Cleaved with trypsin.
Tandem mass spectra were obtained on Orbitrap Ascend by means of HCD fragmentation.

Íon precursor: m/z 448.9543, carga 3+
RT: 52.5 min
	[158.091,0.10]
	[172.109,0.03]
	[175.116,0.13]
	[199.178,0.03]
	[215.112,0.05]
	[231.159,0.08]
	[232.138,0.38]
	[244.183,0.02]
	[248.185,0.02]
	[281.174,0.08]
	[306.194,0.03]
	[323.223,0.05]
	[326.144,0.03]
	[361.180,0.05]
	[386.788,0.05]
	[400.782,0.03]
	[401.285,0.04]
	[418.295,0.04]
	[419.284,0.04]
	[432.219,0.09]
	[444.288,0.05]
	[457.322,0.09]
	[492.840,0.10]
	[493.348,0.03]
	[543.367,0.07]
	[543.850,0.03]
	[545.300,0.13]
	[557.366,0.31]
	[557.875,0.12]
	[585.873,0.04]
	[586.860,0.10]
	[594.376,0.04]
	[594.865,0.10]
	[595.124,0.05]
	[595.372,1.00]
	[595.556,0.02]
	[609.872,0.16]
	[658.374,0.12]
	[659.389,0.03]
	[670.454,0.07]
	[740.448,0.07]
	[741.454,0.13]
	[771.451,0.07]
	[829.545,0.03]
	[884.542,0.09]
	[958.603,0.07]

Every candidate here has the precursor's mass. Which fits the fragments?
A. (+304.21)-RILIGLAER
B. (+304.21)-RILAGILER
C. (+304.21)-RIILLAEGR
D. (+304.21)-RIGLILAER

The answer is C.

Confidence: confident, 99%
Interpreted peaks: 158.091 (y1-NH3) | 175.116 (y1) | 215.112 (y2-NH3) | 231.159 (b1^2) | 232.138 (y2) | 361.180 (y3) | 400.782 (b4^2) | 432.219 (y4) | 457.322 (b5^2) | 492.840 (b6^2) | 545.300 (y5) | 557.366 (b7^2) | 585.873 (b8^2) | 658.374 (y6) | 670.454 (b3-NH3) | 771.451 (y7) | 884.542 (y8)